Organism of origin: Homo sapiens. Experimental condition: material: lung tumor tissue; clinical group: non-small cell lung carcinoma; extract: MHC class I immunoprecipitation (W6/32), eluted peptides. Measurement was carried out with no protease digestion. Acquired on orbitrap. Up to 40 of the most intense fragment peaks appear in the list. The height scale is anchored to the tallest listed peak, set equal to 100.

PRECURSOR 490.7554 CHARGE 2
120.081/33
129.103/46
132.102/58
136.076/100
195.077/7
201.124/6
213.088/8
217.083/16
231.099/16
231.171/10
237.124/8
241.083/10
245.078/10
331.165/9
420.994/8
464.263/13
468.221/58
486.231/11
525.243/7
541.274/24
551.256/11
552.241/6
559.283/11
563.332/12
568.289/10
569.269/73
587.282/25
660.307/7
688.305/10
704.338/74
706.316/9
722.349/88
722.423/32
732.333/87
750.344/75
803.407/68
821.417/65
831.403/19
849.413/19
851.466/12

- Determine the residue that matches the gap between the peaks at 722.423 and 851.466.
  They sit 129.043 apart, and that matches glutamate (E) (residue mass 129.043).

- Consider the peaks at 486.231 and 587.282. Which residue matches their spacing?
  That is a gap of 101.051, so it matches threonine (T) (residue mass 101.048).

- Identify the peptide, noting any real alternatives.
  1) EEARTYVL (0.99)

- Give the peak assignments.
  132.102 y1 | 136.076 Y immonium | 231.099 a2 | 231.171 y2 | 241.083 b2-H2O | 468.221 b4-H2O | 486.231 b4 | 559.283 a5 | 569.269 b5-H2O | 587.282 b5 | 722.349 a6 | 722.423 y6 | 732.333 b6-H2O | 750.344 b6 | 821.417 a7 | 831.403 b7-H2O | 849.413 b7 | 851.466 y7

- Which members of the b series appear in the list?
  b4, b5, b6 and b7.

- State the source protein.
  Mitogen-activated protein kinase kinase kinase 6 (MAP3K6, O95382), residues 1200 to 1207.

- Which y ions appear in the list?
  y1, y2, y6 and y7.